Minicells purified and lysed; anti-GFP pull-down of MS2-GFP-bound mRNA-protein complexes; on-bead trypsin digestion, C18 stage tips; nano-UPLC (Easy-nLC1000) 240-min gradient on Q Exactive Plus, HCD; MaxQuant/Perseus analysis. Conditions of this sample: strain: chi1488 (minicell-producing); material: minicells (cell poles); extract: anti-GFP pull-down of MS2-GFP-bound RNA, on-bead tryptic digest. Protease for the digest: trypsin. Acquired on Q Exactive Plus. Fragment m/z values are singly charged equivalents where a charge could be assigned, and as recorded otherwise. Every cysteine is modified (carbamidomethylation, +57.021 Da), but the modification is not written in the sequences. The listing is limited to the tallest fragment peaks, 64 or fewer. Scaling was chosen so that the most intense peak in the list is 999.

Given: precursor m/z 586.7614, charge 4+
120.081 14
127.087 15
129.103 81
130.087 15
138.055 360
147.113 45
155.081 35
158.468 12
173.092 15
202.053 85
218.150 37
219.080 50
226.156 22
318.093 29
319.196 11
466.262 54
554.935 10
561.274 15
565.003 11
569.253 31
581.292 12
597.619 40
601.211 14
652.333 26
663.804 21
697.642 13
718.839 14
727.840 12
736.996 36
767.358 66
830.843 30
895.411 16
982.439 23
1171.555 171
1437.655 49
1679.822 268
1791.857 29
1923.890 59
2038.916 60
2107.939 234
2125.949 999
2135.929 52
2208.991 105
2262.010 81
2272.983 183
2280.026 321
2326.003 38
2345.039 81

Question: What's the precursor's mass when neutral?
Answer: The m/z less the proton mass (1.00728), all multiplied by 4, is 2343.016 Da.

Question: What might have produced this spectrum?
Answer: AM[+15.9949]SDDEPKQDKTSQDADFTAK - 99%

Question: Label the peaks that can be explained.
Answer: y19 2125.95, y15 1679.82, y19-H2O 2107.94, y20 2272.98, y20-CH4SO 2208.99, y1-H2O 129.10, y7 767.36, y18 2038.92, y17 1923.89, y4 466.26, b2 219.08, y13-NH3 1437.66, y1 147.11, y2 218.15, b2-CH4SO 155.08, internal SDD 318.09, y6 652.33, y9 982.44, internal PK 226.16, y8 895.41, y1-NH3 130.09, internal TA 173.09, immonium F 120.08, y13-H2O^2 718.84, b6-CH4SO 601.21, y5 581.29, y13^2 727.84, y3 319.20

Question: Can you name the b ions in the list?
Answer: b2.